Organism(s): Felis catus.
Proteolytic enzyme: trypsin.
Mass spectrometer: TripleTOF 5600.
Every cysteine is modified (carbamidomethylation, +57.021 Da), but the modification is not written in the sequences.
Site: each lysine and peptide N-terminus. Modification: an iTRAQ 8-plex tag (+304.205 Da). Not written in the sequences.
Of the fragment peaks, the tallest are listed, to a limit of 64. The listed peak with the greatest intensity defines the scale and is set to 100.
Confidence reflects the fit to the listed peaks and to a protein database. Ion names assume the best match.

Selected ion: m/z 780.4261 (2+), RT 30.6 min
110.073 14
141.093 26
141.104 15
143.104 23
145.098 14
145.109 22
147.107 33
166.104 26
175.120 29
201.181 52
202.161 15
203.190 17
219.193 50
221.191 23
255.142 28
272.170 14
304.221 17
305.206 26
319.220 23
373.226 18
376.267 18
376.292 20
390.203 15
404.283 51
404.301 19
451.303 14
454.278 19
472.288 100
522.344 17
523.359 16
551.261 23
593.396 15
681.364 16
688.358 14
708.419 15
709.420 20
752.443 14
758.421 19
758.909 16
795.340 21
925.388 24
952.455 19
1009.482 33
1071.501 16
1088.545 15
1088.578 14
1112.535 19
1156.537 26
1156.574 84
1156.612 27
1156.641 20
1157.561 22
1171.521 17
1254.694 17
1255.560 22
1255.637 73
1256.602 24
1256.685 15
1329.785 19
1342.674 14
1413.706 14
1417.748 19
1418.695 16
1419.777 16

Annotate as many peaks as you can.
175.120 [y1 +R]; 272.170 [y2 +P]; 373.226 [y3 +T]; 472.288 [y4 +V]; 688.358 [y6 +TD]; 952.455 [y8 +TY]; 1009.482 [y9 +G]; 1156.574 [y10 +F]; 404.283 [b1 +V]; 709.420 [b4 +FGT]; 1088.545 [b7 +YTD]; 255.142 [y2-NH3]; 454.278 [y4-H2O]; 376.292 [a1]; 523.359 [a2]

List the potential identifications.
VFGTYTDVTPR - 0.99

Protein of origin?
START domain-containing protein (STARD7, A0ABI7YEK2), residues 177 to 187.